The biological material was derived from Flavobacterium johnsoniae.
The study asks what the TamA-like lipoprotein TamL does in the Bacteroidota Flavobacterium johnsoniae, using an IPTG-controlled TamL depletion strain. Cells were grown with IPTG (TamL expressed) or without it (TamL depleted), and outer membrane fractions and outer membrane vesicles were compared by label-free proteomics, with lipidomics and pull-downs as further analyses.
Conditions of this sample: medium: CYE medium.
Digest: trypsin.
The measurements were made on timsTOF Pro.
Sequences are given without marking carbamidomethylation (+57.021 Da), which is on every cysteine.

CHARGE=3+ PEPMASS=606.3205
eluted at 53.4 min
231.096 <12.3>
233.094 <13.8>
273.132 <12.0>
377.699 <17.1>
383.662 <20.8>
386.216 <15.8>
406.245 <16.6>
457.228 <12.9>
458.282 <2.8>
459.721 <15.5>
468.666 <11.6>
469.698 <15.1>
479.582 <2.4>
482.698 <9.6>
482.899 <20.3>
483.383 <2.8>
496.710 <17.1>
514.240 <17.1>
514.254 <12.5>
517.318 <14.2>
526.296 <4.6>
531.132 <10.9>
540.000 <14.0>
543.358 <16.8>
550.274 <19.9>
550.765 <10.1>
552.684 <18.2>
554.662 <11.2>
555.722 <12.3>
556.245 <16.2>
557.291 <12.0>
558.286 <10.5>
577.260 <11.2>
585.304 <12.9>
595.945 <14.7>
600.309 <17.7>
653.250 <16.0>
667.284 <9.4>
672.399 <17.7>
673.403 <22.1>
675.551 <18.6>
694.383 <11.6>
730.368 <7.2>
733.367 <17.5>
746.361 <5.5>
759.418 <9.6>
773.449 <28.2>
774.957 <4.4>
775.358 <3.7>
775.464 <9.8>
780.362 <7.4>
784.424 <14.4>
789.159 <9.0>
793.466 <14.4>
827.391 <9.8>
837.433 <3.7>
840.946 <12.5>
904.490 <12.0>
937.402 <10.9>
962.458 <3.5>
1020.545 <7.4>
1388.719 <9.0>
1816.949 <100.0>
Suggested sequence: HYKQEINMTEALIAR
ID confidence: 90%
Modifications: none | Formula: C79H129N23O24S | Calculated mass: 1815.9302 Da | Bonds covered: 5 of 14 | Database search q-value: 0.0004 | Taxon: Flavobacterium johnsoniae | Observed mass: 1815.940 Da | Order not shown by the fragments: H1-K3, Q4-N7, A11-R15
Peaks accounted for:
m/z 273.132: a2
m/z 457.228: b7^2
m/z 514.240: b8-NH3^2
m/z 543.358: y5
m/z 600.309: precursor-H2O^3
m/z 672.399: y6
m/z 773.449: y7
m/z 904.490: y8
m/z 1388.719: y12